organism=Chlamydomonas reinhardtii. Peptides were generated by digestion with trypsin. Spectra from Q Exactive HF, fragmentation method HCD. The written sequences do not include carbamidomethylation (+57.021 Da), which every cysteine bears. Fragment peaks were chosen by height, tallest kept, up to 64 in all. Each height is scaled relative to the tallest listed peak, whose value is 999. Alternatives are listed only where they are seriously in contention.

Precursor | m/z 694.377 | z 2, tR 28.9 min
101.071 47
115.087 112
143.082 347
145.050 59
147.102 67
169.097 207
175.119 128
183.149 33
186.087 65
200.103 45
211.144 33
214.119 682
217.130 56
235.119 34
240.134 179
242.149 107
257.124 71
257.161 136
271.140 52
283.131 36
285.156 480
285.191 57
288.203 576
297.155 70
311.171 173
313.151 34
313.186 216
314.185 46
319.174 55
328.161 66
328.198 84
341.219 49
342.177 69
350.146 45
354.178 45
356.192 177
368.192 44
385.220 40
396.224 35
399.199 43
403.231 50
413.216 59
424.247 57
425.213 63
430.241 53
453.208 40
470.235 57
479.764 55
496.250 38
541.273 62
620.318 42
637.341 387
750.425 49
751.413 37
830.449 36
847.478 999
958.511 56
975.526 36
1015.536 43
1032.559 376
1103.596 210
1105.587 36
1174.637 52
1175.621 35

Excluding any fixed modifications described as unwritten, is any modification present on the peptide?
None.

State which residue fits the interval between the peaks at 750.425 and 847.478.
It works out to 97.053, which fits proline (P) (residue mass 97.053).

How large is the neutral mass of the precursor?
Using (m/z − 1.00728) × 2, the mass is 1386.739 Da.

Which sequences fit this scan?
{"AAAAAGQPLPHDLR": "secure, 99%"}

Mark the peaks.
y1 = 175.119, y2 = 288.203, y3 = 403.231, y5 = 637.341, y6 = 750.425, y7 = 847.478, y7^2 = 424.247, y9 = 1032.559, y10 = 1103.596, y11 = 1174.637, b2 = 143.082, b3 = 214.119, b4 = 285.156, b5 = 356.192, b6 = 413.216, b7 = 541.273, b9 = 751.413, y3-H2O = 385.220, y8-NH3 = 958.511, y8-NH3^2 = 479.764, y9-NH3 = 1015.536, b8-H2O = 620.318, b10-H2O = 830.449, a2 = 115.087, a4 = 257.161, a5 = 328.198, int PL-CO = 183.149, int GQ = 186.087, int AAG = 200.103, int PL = 211.144, int PH = 235.119, int AGQ = 257.124, int AAAG = 271.140, int AAGQ = 328.161, int PHD = 350.146, int AGQP = 354.178, int GQPL = 396.224, imm Q = 101.071

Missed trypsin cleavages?
No missed sites.

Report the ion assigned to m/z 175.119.
m/z 175.119 is identified as y1, representing the last residue (R), charge 1+.

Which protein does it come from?
Central pair complex 1 (CPC1, Q6J4H1), residues 1504 to 1517.